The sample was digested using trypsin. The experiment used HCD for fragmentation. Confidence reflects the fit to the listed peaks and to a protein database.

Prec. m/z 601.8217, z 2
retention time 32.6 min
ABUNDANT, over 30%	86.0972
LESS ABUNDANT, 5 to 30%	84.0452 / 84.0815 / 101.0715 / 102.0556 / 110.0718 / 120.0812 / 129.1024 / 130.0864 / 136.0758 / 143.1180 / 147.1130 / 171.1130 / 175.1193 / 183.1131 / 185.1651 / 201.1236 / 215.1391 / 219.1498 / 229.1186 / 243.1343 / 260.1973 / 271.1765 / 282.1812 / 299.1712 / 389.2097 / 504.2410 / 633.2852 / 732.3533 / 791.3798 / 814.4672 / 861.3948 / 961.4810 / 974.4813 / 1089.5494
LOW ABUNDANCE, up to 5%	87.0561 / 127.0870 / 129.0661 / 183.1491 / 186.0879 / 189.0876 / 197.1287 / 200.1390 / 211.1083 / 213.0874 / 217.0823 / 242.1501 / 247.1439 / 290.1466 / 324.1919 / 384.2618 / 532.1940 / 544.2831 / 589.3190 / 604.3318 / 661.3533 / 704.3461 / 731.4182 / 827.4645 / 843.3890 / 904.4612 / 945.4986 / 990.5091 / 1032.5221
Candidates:
1) LGAGLSDAEEIK 0.90
Chemical formula: C51H87N13O20 | Cleavages seen: 9 of 11 | Order taken from the database: A8-E10
Fragment ions:
- 147.1130: y1
- 260.1973: y2
- 589.3190: y5
- 704.3461: y6
- 791.3798: y7
- 904.4612: y8
- 961.4810: y9
- 1032.5221: y10
- 1089.5494: y11
- 171.1130: b2
- 242.1501: b3
- 299.1712: b4
- 129.1024: y1-H2O
- 130.0864: y1-NH3
- 143.1180: a2
- 271.1765: a4
- 186.0879: int. GAG
- 84.0452: Imm-E-H2O
- 84.0815: Imm-K-NH3
- 86.0972: Imm-L/I
- 102.0556: Imm-E
Probably mixed in: EVIEVEDVDR, 2+, precursor 601.80. Ions: y1 175.1193, b2 229.1186, y2 290.1466, y4 504.2410, y5 633.2852, y6 732.3533, y7 861.3948, y8 974.4813